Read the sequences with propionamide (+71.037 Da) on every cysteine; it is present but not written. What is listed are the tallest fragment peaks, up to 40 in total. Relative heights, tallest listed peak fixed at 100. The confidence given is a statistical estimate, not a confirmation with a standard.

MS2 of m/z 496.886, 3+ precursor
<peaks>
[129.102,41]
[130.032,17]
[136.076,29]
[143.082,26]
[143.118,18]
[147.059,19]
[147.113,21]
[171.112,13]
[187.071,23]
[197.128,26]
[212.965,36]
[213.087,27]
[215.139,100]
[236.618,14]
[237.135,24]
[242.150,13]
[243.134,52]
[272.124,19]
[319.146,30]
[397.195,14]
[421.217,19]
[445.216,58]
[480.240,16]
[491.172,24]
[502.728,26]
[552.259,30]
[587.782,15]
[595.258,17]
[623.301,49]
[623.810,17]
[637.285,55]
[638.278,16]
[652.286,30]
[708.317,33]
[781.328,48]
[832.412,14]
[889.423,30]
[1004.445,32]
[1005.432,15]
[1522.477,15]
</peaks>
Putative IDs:
1) RYTCGEAPDYDK - 99%
Chemical formula: C63H93N17O23S; Intensity explained: 29%; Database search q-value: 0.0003; Protein's organism: Bos taurus; Neutral mass: 1487.636 Da
Fragment annotation: 129.10 [y1-H2O], 136.08 [immonium Y], 147.11 [y1], 319.15 [y5²⁺], 421.22 [b3], 595.26 [b4], 637.29 [y5], 652.29 [b5], 708.32 [y6], 781.33 [b6]

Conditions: Organism: Bos taurus. Conditions of this sample: strain: German Holstein; material: kidney cortex and medulla; medium: total mixed ration, 15% crude protein. Enzymatic digestion was performed using trypsin. Spectrometer: Q Exactive HF.